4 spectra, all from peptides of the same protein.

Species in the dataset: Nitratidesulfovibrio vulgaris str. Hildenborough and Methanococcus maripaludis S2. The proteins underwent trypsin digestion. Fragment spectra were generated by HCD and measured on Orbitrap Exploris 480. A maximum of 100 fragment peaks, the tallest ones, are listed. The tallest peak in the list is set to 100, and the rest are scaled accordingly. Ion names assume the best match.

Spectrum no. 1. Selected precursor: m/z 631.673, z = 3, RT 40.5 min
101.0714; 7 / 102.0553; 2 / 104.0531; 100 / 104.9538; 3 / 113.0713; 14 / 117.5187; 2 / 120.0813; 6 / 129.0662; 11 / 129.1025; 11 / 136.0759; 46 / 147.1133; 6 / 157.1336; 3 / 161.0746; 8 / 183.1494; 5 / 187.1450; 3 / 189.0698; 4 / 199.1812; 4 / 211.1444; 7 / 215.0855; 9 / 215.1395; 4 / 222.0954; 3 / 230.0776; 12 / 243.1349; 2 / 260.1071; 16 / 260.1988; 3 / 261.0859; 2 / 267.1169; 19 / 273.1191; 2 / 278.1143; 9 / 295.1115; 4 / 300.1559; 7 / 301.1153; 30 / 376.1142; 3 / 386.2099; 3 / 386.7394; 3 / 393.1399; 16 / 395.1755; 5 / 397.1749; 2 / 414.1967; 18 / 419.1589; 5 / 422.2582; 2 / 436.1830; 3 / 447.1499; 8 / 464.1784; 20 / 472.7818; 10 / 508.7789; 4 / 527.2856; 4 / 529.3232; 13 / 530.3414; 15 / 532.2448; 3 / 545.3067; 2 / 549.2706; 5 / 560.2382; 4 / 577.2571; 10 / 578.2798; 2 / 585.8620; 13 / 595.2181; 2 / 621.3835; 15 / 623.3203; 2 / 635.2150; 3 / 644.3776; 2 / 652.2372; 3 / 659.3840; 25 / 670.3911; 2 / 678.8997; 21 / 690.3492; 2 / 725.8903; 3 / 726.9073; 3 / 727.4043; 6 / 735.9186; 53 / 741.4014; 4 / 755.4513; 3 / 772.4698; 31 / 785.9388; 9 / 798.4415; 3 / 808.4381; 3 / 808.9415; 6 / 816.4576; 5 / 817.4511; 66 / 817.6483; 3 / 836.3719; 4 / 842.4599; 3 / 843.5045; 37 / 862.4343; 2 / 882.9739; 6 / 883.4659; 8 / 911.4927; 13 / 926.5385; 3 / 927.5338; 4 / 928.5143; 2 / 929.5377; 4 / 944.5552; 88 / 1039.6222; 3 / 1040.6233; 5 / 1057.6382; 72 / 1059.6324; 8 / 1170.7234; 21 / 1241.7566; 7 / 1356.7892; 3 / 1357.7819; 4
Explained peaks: 147.1133: y1 +K; 260.1988: y2 +L; 530.3414: y4 +NR; 659.3840: y5 +E; 772.4698: y6 +L; 386.7394: y6^2; 843.5045: y7 +A; 422.2582: y7^2; 944.5552: y8 +T; 472.7818: y8^2; 1057.6382: y9 +I; 529.3232: y9^2; 1170.7234: y10 +I; 585.8620: y10^2; 1241.7566: y11 +A; 621.3835: y11^2; 1356.7892: y12 +D; 678.8997: y12^2; 735.9186: y13^2 +N; 817.4511: y14^2 +Y; 545.3067: y14^3; 882.9739: y15^2 +M; 129.0662: b2 +AG; 260.1071: b3 +M; 652.2372: b6 +YND; 836.3719: b8 +AI; 129.1025: y1-18; 755.4513: y6-17; 926.5385: y8-18; 927.5338: y8-17; 1039.6222: y9-18; 1040.6233: y9-17; 670.3911: y12-17^2; 726.9073: y13-18^2; 727.4043: y13-17^2; 808.4381: y14-18^2; 808.9415: y14-17^2; 635.2150: b6-17; 101.0714: a2; 161.0746: int GM-28; 187.1450: int IT-28; 189.0698: int GM; 215.1395: int IT; 230.0776: int ND; 243.1349: int LE; 267.1169: int MY-28; 278.1143: int YN; 295.1115: int MY; 300.1559: int DAI; 301.1153: int NDA; 393.1399: int YND; 414.1967: int NDAI; 464.1784: int YNDA; 102.0553: imm E; 104.0531: imm M; 136.0759: imm Y; 1357.7819: y12 13C
Call: AGMYNDAIITALENRLK
Confidence: 99%

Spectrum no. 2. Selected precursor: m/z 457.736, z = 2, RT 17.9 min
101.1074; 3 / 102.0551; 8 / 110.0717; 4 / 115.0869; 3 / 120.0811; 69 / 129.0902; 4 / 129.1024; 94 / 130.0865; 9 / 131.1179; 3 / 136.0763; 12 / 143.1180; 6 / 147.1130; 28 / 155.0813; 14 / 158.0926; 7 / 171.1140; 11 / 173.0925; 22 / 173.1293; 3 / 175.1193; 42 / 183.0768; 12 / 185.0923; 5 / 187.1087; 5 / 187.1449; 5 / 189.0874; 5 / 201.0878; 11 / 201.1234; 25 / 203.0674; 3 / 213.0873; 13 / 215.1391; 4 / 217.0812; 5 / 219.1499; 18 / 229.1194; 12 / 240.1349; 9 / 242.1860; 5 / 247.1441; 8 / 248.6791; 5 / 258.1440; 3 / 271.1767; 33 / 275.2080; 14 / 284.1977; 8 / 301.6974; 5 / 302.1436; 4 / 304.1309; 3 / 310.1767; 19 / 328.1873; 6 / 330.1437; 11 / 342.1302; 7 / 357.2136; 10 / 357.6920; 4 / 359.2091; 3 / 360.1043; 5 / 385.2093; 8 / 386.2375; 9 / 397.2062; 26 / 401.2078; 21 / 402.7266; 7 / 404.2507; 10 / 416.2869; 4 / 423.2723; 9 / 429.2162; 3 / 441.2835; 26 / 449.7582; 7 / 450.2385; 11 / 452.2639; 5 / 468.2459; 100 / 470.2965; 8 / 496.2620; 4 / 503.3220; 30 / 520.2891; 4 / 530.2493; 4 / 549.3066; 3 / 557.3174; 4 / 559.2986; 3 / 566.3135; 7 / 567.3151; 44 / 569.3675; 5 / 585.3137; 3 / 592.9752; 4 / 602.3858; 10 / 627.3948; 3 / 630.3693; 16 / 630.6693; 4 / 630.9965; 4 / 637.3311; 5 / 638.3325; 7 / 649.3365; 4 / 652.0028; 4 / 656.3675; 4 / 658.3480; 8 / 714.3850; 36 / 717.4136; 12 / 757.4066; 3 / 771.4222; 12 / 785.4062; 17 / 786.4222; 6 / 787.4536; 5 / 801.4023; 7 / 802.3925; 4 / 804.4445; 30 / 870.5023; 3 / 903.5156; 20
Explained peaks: 147.1130: y1 +K; 310.1767: y2 +Y; 397.2062: y3 +S; 468.2459: y4 +A; 567.3151: y5 +V; 714.3850: y6 +F; 357.6920: y6^2; 201.0878: b2 +EA; 129.1024: y1-18; 130.0865: y1-17; 450.2385: y4-18; 549.3066: y5-18; 183.0768: b2-18; 330.1437: b3-18; 429.2162: b4-18; 102.0551: a1; 173.0925: a2; 240.1349: int VAS-18; 258.1440: int VAS; 101.1074: imm K; 120.0811: imm F; 136.0763: imm Y
Call: EAFVASYK
Confidence: 99%
Apparently also in the isolation window: IKDIVSDVVEKK [z=3] - 242.1860: b2; 275.2080: y2; 357.2136: b3; 404.2507: y3; 470.2965: b4; 503.3220: y4; 569.3675: b5; 602.3858: y5; 717.4136: y6; 771.4222: b7; 804.4445: y7; 903.5156: y8

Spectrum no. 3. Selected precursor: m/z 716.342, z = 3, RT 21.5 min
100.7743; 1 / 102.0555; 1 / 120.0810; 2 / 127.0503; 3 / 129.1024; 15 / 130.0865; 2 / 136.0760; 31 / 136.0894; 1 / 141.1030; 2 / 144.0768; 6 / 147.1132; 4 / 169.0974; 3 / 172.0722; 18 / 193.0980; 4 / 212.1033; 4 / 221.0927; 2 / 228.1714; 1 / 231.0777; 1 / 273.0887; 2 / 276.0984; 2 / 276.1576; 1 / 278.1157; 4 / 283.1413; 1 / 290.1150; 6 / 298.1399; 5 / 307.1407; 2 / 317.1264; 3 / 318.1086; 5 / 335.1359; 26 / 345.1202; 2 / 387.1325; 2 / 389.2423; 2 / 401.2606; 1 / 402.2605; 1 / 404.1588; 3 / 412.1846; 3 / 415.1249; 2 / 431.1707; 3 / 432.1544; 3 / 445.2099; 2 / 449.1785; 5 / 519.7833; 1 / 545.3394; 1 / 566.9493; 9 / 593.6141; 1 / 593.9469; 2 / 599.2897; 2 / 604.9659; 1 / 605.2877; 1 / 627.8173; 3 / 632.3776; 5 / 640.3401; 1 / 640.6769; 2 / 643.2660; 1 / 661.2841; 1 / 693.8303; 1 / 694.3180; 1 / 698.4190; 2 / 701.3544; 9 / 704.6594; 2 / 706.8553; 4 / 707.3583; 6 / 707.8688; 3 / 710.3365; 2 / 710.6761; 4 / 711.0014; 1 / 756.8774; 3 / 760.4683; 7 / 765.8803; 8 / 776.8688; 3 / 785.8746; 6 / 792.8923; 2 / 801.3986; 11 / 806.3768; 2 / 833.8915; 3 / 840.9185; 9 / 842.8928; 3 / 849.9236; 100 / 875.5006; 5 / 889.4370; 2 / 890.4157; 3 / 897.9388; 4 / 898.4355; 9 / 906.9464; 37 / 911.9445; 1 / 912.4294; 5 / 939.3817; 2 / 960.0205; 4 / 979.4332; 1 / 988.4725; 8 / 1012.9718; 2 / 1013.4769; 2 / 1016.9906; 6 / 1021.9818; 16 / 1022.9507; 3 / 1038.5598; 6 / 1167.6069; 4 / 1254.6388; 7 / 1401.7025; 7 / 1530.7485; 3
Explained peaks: 147.1132: y1 +K; 276.1576: y2 +E; 389.2423: y3 +L; 545.3394: y4 +R; 632.3776: y5 +S; 760.4683: y6 +K; 875.5006: y7 +D; 1038.5598: y8 +Y; 519.7833: y8^2; 1167.6069: y9 +E; 1254.6388: y10 +S; 627.8173: y10^2; 1401.7025: y11 +F; 701.3544: y11^2; 1530.7485: y12 +E; 765.8803: y12^2; 801.3986: y13^2 +A; 849.9236: y14^2 +P; 906.9464: y15^2 +N; 604.9659: y15^3; 988.4725: y16^2 +Y; 1016.9906: y17^2 +G; 172.0722: b2 +NG; 335.1359: b3 +Y; 449.1785: b4 +N; 129.1024: y1-18; 130.0865: y1-17; 756.8774: y12-18^2; 792.8923: y13-17^2; 840.9185: y14-18^2; 897.9388: y15-18^2; 898.4355: y15-17^2; 317.1264: b3-18; 318.1086: b3-17; 431.1707: b4-18; 432.1544: b4-17; 144.0768: a2; 307.1407: a3; 710.3365: prec-18^3; 710.6761: prec-17^3; 141.1030: int PA-28; 169.0974: int PA; 193.0980: int GY-28; 212.1033: int NP; 221.0927: int GY; 278.1157: int YN; 283.1413: int NPA; 298.1399: int PAE; 412.1846: int NPAE; 445.2099: int PAEF; 661.2841: int PAEFSE; 102.0555: imm E; 120.0810: imm F; 136.0760: imm Y
Call: NGYNPAEFSEYDKSRLEK
Confidence: 99%

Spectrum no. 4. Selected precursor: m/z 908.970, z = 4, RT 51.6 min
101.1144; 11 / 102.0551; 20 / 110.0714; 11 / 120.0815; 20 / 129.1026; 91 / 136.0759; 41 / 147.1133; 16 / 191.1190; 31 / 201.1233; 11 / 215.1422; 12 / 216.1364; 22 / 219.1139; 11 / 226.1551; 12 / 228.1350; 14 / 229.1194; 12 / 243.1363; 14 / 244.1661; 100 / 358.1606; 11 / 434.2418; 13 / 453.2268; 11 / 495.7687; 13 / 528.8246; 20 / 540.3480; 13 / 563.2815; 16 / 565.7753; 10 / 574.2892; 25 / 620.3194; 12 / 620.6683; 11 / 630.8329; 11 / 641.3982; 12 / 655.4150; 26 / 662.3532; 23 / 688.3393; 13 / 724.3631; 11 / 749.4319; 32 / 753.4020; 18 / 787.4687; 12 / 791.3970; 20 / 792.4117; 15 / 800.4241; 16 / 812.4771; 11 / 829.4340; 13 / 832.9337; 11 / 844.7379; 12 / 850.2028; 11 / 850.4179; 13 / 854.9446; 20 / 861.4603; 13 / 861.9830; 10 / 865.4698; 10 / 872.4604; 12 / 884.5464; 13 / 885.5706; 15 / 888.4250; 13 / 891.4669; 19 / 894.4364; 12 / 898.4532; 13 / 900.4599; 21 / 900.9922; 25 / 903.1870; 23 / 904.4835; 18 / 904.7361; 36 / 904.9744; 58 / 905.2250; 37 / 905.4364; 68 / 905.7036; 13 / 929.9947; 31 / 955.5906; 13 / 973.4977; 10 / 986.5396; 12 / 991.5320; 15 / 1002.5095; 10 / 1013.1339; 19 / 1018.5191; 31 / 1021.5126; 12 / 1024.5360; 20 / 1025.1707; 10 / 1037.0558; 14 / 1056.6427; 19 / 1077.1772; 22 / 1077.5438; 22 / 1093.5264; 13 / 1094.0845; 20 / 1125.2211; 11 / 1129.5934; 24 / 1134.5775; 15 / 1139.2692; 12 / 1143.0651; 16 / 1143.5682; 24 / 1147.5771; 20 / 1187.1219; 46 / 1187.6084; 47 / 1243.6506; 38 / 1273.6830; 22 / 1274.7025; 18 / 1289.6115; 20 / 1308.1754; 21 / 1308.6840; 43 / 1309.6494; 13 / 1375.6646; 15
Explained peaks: 147.1133: y1 +K; 244.1661: y2 +P; 655.4150: y6; 884.5464: y8 +TK; 955.5906: y9 +A; 1056.6427: y10 +T; 528.8246: y10^2; 861.4603: y15^2; 929.9947: y16^2 +H; 620.3194: y16^3; 986.5396: y17^2 +I; 1037.0558: y18^2 +T; 1094.0845: y19^2 +N; 1129.5934: y20^2 +A; 753.4020: y20^3; 1187.1219: y21^2 +D; 1243.6506: y22^2 +I; 829.4340: y22^3; 1308.1754: y23^2 +E; 872.4604: y23^3; 219.1139: b2 +AF; 434.2418: b4 +SK; 563.2815: b5 +E; 662.3532: b6 +V; 791.3970: b7 +E; 905.4364: b8 +N; 453.2268: b8^2; 1018.5191: b9 +I; 1147.5771: b10 +E; 574.2892: b10^2; 630.8329: b11^2 +I; 1375.6646: b12 +D; 688.3393: b12^2; 1077.5438: b19^2; 1143.0651: b20^2 +M; 129.1026: y1-18; 226.1551: y2-18; 888.4250: b8-17; 565.7753: b10-17^2; 191.1190: a2; 904.4835: prec-18^4; 201.1233: int EV-28; 216.1364: int SK; 228.1350: int NI; 229.1194: int EV; 243.1363: int IE; 358.1606: int EVE; 102.0551: imm E; 110.0714: imm H; 120.0815: imm F; 136.0759: imm Y; 904.7361: prec-18^4 13C; 1143.5682: b20^2 13C; 1308.6840: y23^2 13C
Call: AFSKEVENIEIDANTIHELMYETATKLNLAPK
Confidence: 99%

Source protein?
Lysine--tRNA ligase (lysS, P0CW67, Methanococcus maripaludis).

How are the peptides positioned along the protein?
AGMYNDAIITALENRLK (131-147), NGYNPAEFSEYDKSRLEK (405-422), AFSKEVENIEIDANTIHELMYETATKLNLAPK (463-494), EAFVASYK (495-502).

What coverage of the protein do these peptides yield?
75/533 residues (14%).